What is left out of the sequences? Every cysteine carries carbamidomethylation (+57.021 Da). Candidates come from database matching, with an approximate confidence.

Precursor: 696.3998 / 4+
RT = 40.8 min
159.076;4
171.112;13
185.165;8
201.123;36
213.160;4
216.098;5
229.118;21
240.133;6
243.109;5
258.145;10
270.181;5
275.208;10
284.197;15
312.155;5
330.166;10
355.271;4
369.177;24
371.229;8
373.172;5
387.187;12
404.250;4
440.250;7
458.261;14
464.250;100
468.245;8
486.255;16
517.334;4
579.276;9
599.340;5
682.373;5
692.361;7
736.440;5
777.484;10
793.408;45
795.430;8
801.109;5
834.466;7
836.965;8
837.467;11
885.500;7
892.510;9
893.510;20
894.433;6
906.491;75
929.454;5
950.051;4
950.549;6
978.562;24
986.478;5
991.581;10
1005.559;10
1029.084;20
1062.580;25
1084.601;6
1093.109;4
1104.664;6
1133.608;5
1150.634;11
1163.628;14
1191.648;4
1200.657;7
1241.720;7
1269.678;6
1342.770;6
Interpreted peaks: 275.21 y2 +KK, 404.25 y3 +E, 517.33 y4 +L, 777.48 y6 +FL, 892.51 y7 +D, 991.58 y8 +V, 1104.66 y9 +L, 1241.72 y10 +H, 1342.77 y11 +T, 836.97 y14(2+) +SDK, 893.51 y15(2+) +L, 950.05 y16(2+) +I, 978.56 y17(2+) +G, 1029.08 y18(2+) +T, 1093.11 y19(2+) +Q, 1200.66 y21(2+) +TN, 171.11 b2 +IG, 284.20 b3 +I, 1084.60 y19-NH3(2+), 1191.65 y21-H2O(2+), 270.18 GIV internal, 371.23 LEK internal, 837.47 y14(2+) isotope, 950.55 y16(2+) isotope
Peptide matches: {"IGIVTNQTGILSDKTHLVDFLLEKK": 0.99}
Formula: C126H212N32O38; Monoisotopic mass: 2781.5640 Da; Bonds covered: 18 of 24; Protein: Uncharacterized conserved protein UCP016719 (Fjoh_4816, A5FAF7); Species: Flavobacterium johnsoniae; Order not shown by the fragments: I1-G2, T5-N6, S12-K14, F20-L21

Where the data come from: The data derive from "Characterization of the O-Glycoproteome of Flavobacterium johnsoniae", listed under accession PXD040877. The sample under study is from Flavobacterium johnsoniae UW101. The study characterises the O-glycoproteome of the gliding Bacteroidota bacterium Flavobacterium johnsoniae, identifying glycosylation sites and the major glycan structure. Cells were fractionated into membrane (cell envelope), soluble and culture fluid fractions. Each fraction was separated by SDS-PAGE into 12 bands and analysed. Experimental condition: strain: UW101; extract: SDS-PAGE gel bands, trypsin digest. The enzyme used for digestion was trypsin. Instrument of acquisition: Orbitrap Fusion Lumos.